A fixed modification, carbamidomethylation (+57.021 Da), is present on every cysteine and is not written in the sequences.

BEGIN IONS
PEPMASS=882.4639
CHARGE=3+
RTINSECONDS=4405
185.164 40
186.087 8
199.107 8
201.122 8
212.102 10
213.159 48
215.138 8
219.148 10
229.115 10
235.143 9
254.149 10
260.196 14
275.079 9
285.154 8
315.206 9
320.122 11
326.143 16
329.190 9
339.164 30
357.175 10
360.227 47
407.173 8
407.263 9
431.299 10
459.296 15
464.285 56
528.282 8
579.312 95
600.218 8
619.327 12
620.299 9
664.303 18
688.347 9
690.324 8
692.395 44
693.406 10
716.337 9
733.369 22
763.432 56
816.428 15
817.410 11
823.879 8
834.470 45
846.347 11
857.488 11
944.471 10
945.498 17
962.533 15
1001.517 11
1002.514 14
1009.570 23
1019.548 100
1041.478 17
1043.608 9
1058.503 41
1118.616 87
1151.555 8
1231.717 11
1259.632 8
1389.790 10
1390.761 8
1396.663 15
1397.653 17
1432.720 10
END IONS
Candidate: LVFVCNPNNPTGTIVGQAALDGFLK
Certainty: 99%
Competing matches: none found
Modified residues: only the fixed ones
Precursor mass error: +0.6 ppm
Precursor neutral mass: 2644.370 Da
Matched peaks: 185.164 is a2, 186.087 is int GQ, 199.107 is int PT, 201.122 is int LD-CO, 212.102 is int NP, 213.159 is b2, 215.138 is int TI, 229.115 is int LD, 260.196 is y2, 275.079 is int CN, 285.154 is int VGQ, 320.122 is int DGF, 326.143 is int NPN, 357.175 is int PTGT, 360.227 is b3, 407.173 is int FVC, 407.263 is y3, 431.299 is a4, 459.296 is b4, 464.285 is y4, 579.312 is y5, 619.327 is b5, 692.395 is y6, 716.337 is b6-NH3, 733.369 is b6, 763.432 is y7, 834.470 is y8, 944.471 is b8, 945.498 is y9-NH3, 962.533 is y9, 1002.514 is y10-NH3, 1019.548 is y10, 1041.478 is b9-NH3, 1058.503 is b9, 1118.616 is y11, 1396.663 is b13-H2O, 1397.653 is b13-NH3

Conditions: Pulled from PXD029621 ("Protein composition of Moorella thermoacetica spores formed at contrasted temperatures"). Derived from Moorella thermoacetica ATCC 39073. The protein sample was treated with trypsin for digestion. Instrument: Exactive Plus, HCD.